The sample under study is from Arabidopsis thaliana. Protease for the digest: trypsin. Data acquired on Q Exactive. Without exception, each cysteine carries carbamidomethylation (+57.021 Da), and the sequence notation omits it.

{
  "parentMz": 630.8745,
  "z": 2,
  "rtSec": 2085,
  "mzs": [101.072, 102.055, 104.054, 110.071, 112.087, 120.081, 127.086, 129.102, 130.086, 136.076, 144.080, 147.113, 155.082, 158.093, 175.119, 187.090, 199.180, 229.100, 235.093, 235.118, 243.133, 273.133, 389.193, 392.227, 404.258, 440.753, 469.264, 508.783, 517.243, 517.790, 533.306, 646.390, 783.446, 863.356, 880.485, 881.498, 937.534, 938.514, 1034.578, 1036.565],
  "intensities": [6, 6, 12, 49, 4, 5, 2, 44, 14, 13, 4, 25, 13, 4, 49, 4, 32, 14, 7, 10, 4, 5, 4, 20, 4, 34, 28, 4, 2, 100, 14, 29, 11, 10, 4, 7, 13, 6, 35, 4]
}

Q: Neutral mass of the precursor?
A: The neutral mass is 1259.734 Da, from (m/z − 1.00728) × 2.

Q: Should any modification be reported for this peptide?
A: None to report.

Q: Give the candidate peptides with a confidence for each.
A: LLPGPHLETKR - confident

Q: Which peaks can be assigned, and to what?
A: y9(2+) 517.79; immonium H 110.07; y1 175.12; y9 1034.58; y7(2+) 440.75; a2 199.18; y5 646.39; y8(2+) 469.26; y6(2+) 392.23; y4 533.31; PG internal 155.08; y8 937.53; y6 783.45; PH internal 235.12; immonium E 102.06; PGPH internal 389.19; y3 404.26; immonium R-NH3 112.09; y1-NH3 158.09; LE internal 243.13; y9-H2O(2+) 508.78; PG-CO internal 127.09

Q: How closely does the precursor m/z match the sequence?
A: The calculated value is m/z 630.8748, and the resulting error is -0.4 ppm.

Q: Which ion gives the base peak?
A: m/z: 517.790 | Ion: y9(2+) | Description: the last 9 residues (PGPHLETKR), charge 2+